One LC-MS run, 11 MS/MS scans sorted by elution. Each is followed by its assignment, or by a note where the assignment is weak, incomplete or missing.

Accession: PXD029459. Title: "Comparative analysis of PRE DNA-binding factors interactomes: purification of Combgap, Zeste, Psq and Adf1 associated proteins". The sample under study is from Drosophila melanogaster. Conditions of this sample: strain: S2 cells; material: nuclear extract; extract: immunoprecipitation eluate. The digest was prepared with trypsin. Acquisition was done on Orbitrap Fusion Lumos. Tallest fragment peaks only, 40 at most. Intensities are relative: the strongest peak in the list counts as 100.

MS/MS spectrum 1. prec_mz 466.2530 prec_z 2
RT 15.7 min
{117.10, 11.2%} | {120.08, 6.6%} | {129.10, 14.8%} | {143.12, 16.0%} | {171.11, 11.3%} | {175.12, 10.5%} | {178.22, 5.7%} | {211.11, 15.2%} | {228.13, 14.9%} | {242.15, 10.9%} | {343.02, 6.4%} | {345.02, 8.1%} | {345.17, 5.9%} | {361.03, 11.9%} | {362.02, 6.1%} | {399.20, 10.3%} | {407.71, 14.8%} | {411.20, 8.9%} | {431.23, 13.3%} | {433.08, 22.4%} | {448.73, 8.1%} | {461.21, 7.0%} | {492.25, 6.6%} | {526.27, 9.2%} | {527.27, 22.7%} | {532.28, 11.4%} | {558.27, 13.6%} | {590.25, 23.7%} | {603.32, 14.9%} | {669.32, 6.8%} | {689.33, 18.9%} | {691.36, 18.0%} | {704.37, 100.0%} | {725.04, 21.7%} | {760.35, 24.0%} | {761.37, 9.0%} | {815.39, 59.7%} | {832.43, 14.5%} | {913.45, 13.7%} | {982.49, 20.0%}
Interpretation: VQTATHFK
Match probability: 99%
Close rivals: none found
Formula: C42H66N12O12 | Residues the ladder does not order: H6-K8
Matched peaks: [(431.23, "y3"), (532.28, "y4"), (603.32, "y5"), (704.37, "y6"), (832.43, "y7"), (228.13, "b2"), (129.10, "y1-H2O"), (815.39, "y7-NH3"), (407.71, "y7-H2O^2"), (211.11, "b2-NH3"), (411.20, "internal TATH"), (120.08, "imm F")]

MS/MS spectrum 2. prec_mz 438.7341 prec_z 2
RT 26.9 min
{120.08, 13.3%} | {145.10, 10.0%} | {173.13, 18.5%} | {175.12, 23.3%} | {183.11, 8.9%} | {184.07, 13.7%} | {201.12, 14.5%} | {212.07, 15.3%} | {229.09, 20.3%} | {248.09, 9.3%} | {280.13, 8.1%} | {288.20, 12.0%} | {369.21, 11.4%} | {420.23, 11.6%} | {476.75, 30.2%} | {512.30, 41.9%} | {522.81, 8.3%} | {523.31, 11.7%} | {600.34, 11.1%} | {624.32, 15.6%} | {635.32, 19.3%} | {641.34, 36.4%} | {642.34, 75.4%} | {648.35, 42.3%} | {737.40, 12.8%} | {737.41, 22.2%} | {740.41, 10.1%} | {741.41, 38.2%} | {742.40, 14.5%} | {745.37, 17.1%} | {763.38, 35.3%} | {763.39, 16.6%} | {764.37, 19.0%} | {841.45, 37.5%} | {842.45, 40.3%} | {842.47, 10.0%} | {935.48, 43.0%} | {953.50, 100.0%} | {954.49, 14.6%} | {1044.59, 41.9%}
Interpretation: IDTC(+57.02)VLR
Match probability: 90%
Close rivals: none found
Formula: C36H65N11O12S | Residues the ladder does not order: T3-V5
Matched peaks: [(175.12, "y1"), (288.20, "y2"), (648.35, "y5"), (763.38, "y6"), (745.37, "y6-H2O"), (201.12, "a2")]

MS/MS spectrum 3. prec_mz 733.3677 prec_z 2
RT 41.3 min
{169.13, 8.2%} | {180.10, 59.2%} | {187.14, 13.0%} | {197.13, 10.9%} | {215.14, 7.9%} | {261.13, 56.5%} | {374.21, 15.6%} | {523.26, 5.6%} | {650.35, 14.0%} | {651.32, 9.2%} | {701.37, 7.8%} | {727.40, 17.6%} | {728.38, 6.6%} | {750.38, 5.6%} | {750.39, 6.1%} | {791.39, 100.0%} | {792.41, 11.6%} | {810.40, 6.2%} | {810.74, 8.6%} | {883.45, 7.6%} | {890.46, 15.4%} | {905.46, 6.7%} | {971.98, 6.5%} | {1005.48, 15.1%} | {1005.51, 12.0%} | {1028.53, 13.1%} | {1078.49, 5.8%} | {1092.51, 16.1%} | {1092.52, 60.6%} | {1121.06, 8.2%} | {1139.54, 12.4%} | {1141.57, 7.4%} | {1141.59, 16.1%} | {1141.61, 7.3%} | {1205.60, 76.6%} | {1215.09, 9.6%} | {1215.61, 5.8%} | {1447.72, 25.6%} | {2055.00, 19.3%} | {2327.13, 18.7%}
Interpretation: LM(+15.99)LSDVPSM(+15.99)AIEK
Match probability: 90%
Close rivals: none found
Formula: C62H108N14O22S2 | Residues the ladder does not order: L1-M2, P7-K13
Matched peaks: [(791.39, "y7"), (890.46, "y8"), (1005.51, "y9"), (1092.52, "y10"), (1205.60, "y11"), (261.13, "b2"), (374.21, "b3"), (727.40, "y7-CH4SO"), (1028.53, "y10-CH4SO"), (1141.61, "y11-CH4SO"), (197.13, "b2-CH4SO"), (701.37, "precursor-CH4SO^2")]

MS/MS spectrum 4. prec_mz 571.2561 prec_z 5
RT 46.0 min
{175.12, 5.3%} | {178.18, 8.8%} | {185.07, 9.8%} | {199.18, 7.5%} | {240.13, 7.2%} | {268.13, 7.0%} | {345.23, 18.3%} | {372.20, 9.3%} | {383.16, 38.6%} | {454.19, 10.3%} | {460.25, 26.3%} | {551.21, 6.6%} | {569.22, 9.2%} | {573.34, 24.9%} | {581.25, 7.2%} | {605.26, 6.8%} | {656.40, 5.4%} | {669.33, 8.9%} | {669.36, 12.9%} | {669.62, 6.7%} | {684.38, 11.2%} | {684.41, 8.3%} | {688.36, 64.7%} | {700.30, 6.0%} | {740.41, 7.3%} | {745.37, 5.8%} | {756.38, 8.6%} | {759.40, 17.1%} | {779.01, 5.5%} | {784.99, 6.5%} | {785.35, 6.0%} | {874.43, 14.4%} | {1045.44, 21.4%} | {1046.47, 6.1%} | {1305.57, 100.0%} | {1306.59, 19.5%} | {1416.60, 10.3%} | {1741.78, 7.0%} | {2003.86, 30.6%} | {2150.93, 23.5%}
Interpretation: QPFQGGSFFDHEGLPYC(+57.02)ETHYHAK
Match probability: 90%
Close rivals: none found
Formula: C130H174N34O38S | Residues the ladder does not order: Q1-S7, F9-D10, H11-L14, P15-Y16, C17-E18, T19-H20, Y21-K24
Matched peaks: [(756.38, "y6"), (1045.44, "y8"), (1305.57, "y10"), (1741.78, "y14"), (581.25, "y14^3"), (2003.86, "y16"), (2150.93, "y17"), (779.01, "b20^3"), (1416.60, "b13-H2O")]

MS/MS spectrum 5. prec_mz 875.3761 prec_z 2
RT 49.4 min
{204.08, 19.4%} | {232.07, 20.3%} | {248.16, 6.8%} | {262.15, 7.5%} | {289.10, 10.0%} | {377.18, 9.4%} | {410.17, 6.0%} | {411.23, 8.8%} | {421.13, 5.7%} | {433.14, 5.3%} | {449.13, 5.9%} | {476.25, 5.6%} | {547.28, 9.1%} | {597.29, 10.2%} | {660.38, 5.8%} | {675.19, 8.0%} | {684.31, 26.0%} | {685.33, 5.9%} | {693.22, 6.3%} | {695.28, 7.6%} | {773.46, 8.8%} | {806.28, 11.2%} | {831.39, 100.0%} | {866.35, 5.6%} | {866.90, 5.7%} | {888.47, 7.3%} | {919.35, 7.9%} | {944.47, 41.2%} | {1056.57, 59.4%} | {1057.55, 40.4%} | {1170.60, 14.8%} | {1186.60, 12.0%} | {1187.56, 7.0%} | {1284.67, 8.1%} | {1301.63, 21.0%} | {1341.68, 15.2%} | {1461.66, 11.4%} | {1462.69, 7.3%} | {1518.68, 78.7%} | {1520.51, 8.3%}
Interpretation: C(+57.02)AGC(+57.02)DELIFSGEYTK
Match probability: 99%
Close rivals: none found
Formula: C74H112N18O27S2 | Residues the ladder does not order: C1-A2, G11-E12, T14-K15
Matched peaks: [(248.16, "y2"), (411.23, "y3"), (597.29, "y5"), (684.31, "y6"), (831.39, "y7"), (944.47, "y8"), (1057.55, "y9"), (1186.60, "y10"), (1301.63, "y11"), (1461.66, "y12"), (1518.68, "y13"), (232.07, "b2"), (289.10, "b3"), (449.13, "b4"), (806.28, "b7"), (919.35, "b8"), (675.19, "b6-H2O"), (204.08, "a2"), (421.13, "a4")]
Another precursor seems to contribute: YVM(+15.99)GNNPADLLAVDSR, charge 2, m/z 875.93; its peaks: y2 262.15, y3 377.18, b3 410.17, y5 547.28, b6 695.28, y10 1056.57, y13 1341.68

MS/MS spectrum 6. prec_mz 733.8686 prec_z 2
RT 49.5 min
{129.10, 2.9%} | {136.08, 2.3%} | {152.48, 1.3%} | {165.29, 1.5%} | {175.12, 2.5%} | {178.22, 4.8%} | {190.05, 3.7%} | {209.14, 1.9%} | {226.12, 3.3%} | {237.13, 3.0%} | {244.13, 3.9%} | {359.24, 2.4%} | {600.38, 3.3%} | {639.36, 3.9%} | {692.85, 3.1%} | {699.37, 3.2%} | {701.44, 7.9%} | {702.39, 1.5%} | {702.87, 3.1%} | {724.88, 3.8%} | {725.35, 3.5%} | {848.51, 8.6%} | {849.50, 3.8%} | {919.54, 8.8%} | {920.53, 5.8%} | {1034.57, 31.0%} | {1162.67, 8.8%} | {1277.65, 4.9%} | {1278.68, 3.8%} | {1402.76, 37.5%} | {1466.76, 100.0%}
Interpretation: (+42.01)-M(+15.99)DKDAFTLQAIR
Match probability: 99%
Close rivals: none found
Formula: C63H103N17O21S | Residues the ladder does not order: L8-Q9, A10-I11
Matched peaks: [(175.12, "y1"), (359.24, "y3"), (600.38, "y5"), (701.44, "y6"), (848.51, "y7"), (919.54, "y8"), (1034.57, "y9"), (1162.67, "y10"), (639.36, "y11^2"), (190.05, "b1"), (724.88, "precursor-H2O^2"), (725.35, "precursor-NH3^2")]

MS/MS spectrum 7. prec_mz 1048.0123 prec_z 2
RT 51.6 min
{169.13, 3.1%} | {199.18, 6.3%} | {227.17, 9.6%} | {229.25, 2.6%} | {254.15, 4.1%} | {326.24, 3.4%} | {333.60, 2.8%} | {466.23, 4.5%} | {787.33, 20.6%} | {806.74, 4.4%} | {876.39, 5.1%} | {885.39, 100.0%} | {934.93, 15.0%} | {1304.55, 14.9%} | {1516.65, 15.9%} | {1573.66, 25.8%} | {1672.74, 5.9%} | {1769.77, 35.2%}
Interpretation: LIVPVGPDGGSQYMQQYDK
Match probability: 90%
Close rivals: none found
Formula: C93H143N23O30S | Residues the ladder does not order: P7-D8, G9-K19
Matched peaks: [(1304.55, "y11"), (1516.65, "y13"), (1573.66, "y14"), (787.33, "y14^2"), (1672.74, "y15"), (1769.77, "y16"), (885.39, "y16^2"), (934.93, "y17^2"), (227.17, "b2"), (876.39, "y16-H2O^2"), (199.18, "a2"), (254.15, "internal PVG"), (466.23, "internal PVGPD")]

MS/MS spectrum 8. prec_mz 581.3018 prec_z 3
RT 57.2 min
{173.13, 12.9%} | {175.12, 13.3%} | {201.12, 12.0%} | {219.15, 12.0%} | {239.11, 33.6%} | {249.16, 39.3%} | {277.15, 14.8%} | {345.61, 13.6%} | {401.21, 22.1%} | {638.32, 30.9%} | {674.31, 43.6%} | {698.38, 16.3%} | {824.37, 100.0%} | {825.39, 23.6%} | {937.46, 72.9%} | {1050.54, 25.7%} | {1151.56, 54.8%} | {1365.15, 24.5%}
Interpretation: LYNSITLLGEYYHR
Match probability: 90%
Close rivals: none found
Formula: C81H120N20O23 | Residues the ladder does not order: L1-Y2, N3-T6, G9-H13
Matched peaks: [(175.12, "y1"), (824.37, "y6"), (937.46, "y7"), (1050.54, "y8"), (277.15, "b2"), (249.16, "a2")]

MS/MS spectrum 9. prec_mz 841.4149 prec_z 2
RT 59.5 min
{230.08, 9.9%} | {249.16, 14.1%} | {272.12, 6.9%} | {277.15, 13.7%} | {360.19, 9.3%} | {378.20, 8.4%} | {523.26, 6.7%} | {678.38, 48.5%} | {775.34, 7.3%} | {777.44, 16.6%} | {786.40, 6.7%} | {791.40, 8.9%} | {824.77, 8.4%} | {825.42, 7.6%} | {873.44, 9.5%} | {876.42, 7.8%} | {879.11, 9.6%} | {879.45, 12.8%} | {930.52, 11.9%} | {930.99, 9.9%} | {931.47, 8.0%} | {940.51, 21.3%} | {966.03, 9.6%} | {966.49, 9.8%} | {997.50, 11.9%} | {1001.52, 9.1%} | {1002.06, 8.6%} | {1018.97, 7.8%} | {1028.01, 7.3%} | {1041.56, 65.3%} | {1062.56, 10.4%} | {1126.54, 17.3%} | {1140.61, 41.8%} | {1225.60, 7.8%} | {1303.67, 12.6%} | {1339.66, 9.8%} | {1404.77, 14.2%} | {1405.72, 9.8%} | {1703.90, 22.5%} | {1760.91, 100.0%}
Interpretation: DNINVENM(+15.99)FLSITR
Match probability: 90%
Close rivals: none found
Formula: C71H116N20O25S | Residues the ladder does not order: D1-N2, N7-R14
Matched peaks: [(997.50, "y8"), (1126.54, "y9"), (1225.60, "y10"), (1339.66, "y11"), (230.08, "b2")]
Another precursor seems to contribute: LYTYVTYVPVSTFK, charge 2, m/z 840.95; its peaks: b2 277.15, b3 378.20, y6 678.38, y7 777.44, y10 1140.61, y11 1303.67

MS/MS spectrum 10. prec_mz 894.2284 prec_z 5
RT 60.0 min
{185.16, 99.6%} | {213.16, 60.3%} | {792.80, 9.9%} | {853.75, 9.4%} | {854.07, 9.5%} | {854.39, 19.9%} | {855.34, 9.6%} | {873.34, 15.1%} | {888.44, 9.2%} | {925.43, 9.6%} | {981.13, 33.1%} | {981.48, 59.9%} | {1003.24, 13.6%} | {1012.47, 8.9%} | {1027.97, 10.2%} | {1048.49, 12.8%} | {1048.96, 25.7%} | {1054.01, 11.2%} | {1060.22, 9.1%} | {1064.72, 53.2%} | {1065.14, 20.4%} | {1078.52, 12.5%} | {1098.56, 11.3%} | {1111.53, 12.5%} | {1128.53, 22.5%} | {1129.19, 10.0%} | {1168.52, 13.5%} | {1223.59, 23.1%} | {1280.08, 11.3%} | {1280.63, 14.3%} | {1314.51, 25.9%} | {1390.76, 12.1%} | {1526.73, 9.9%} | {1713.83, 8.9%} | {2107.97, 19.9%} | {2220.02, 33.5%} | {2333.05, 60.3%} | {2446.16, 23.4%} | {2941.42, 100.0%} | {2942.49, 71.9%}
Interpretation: IVFTGEGDHEPESQPGDIIILLDEKEHSTFAHAGQDLM(+15.99)M(+15.99)K
Match probability: 60%
Close rivals: none found
Matched peaks: [(2220.02, "y19"), (2333.05, "y20"), (2446.16, "y21"), (1223.59, "y21^2"), (853.75, "y22^3"), (2941.42, "y26"), (213.16, "b2"), (1526.73, "y27-NH3^2"), (185.16, "a2")]

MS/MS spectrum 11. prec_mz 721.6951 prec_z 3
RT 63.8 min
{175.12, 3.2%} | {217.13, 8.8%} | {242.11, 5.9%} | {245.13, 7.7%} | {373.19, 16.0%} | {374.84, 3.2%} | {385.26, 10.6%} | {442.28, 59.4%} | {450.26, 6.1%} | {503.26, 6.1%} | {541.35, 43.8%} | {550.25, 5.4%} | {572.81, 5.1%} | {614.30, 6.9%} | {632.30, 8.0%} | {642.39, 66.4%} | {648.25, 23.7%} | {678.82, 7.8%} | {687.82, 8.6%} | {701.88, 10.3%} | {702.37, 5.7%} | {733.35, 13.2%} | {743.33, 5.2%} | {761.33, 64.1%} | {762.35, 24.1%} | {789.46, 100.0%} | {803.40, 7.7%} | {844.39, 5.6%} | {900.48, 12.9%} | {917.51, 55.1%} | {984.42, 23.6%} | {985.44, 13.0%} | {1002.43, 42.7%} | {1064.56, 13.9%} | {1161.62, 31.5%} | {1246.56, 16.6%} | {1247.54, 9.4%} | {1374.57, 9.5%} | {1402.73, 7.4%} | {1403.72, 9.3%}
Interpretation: YSEMHIPGSPFQFTVGPLR
Match probability: 99%
Close rivals: none found
Formula: C100H147N25O27S | Residues the ladder does not order: Y1-H5, P7-S9, P17-L18
Matched peaks: [(175.12, "y1"), (385.26, "y3"), (442.28, "y4"), (541.35, "y5"), (642.39, "y6"), (789.46, "y7"), (917.51, "y8"), (1161.62, "y10"), (1402.73, "y13"), (701.88, "y13^2"), (648.25, "b5"), (761.33, "b6"), (1002.43, "b9"), (550.25, "b10^2"), (1246.56, "b11"), (687.82, "b12^2"), (900.48, "y8-NH3"), (450.26, "y8-H2O^2"), (572.81, "y10-NH3^2"), (743.33, "b6-H2O"), (984.42, "b9-H2O"), (678.82, "b12-H2O^2"), (217.13, "internal PF-CO"), (242.11, "internal PGS"), (245.13, "internal PF"), (373.19, "internal PFQ")]